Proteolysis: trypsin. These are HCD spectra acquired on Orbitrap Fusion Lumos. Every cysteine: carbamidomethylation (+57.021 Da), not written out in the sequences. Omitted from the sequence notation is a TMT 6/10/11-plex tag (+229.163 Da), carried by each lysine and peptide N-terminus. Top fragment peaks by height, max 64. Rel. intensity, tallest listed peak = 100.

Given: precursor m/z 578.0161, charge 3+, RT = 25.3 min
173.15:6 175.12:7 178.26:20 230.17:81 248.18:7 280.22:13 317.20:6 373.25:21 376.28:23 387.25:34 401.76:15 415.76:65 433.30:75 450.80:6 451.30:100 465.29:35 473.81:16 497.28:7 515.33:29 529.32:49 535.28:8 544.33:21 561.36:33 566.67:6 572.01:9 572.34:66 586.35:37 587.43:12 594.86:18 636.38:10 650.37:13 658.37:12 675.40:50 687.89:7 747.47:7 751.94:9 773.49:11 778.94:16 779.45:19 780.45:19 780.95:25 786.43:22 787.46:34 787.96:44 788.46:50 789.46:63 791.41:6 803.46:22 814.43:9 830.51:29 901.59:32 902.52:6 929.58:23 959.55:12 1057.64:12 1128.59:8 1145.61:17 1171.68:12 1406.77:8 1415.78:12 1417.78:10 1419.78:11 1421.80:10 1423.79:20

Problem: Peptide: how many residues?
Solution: Number of residues: 10.

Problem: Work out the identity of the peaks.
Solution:
230.17	tag ion
376.28	y(1)
387.25	b(3)++
415.76	b(4)++
433.30	y(2)
465.29	b(5)++
529.32	b(6)++
544.33	y(3)-NH3
561.36	y(3)
572.01	p-H2O+++
572.34	p-NH3+++
586.35	b(7)++
587.43	b(1)
650.37	b(8)++
658.37	y(4)-NH3
675.40	y(4)
773.49	b(3)
786.43	y(5)-NH3
803.46	y(5)
830.51	b(4)
901.59	a(5)
902.52	y(6)
929.58	b(5)
959.55	y(7)
1057.64	b(6)
1128.59	y(9)-NH3
1145.61	y(9)
1171.68	b(7)

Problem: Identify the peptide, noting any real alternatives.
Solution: KGEGVQNQGK
Certainty: secure

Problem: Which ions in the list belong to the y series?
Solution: y1, y2, y3, y4, y5, y6, y7 and y9.

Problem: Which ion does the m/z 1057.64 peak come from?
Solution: That's b(6) at m/z 1057.64, in other words the first 6 residues (KGEGVQ), charge 1+.